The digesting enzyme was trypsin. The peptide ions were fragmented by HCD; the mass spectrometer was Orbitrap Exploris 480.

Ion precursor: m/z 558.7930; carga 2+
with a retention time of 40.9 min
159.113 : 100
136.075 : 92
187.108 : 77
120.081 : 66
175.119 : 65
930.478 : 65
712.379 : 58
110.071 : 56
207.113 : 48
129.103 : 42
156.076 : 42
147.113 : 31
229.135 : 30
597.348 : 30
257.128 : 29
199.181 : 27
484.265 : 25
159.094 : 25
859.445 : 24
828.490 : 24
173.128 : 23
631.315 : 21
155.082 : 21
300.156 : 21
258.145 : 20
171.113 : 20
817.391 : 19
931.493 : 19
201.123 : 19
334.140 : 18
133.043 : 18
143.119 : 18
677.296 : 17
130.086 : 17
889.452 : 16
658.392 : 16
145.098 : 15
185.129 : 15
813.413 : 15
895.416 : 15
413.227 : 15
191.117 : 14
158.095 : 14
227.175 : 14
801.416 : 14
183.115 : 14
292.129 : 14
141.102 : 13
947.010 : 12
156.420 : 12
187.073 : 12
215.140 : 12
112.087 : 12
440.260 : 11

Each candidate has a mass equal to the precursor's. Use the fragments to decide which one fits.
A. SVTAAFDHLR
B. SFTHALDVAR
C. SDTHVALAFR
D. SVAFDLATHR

Candidate D, SVAFDLATHR. Matches (b and y ions) = 3 for A, 1 for B, 1 for C and 9 for D.

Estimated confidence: high
Fragment annotation: 110.071: Imm-H; 112.087: Imm-R-NH3; 120.081: Imm-F; 143.119: VA-CO internal; 158.095: y1-NH3; 159.113: a2; 171.113: VA internal; 175.119: y1; 185.129: LA internal; 187.108: b2; 258.145: b3; 300.156: DLA internal; 334.140: AFD internal; 413.227: y3; 484.265: y4; 597.348: y5; 712.379: y6; 859.445: y7; 930.478: y8